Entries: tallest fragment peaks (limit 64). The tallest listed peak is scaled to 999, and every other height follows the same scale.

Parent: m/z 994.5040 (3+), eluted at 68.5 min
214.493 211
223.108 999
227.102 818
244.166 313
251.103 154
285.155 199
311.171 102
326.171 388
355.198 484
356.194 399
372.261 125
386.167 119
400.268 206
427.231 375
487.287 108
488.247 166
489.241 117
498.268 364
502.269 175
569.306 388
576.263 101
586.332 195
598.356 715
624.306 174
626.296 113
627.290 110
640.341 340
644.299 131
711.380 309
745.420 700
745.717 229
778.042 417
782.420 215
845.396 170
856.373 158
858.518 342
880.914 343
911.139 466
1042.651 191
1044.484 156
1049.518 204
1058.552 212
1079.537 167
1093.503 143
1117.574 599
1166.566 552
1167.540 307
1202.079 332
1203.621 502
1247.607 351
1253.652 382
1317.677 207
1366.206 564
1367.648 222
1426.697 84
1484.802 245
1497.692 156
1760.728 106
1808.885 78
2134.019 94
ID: SYPEVYQERFPTPESEALLFPEKPK
Probability: 90%
Matched intensity: 36%; Backbone bonds with an ion: 8 of 24; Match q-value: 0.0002; From protein: DEP domain-containing protein 1B (Depdc1b, Q8BH88); Protein positions: 480-504; Species: Mus musculus; Measured neutral mass: 2980.490 Da
What each peak is:
mz,ion
223.108,a2+
244.166,y2+
251.103,b2+
326.171,internal PEV
355.198,internal PEK
372.261,y3+
502.269,internal FPEK
576.263,b5+
598.356,y5+
745.420,y6+
911.139,y23+++
1203.621,y20++
1317.677,y22++
1366.206,y23++
1484.802,y13+
1497.692,b12+

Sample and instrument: The sample analysed here came from Mus musculus. Proteolysis: trypsin. Instrument: Q Exactive HF-X, HCD.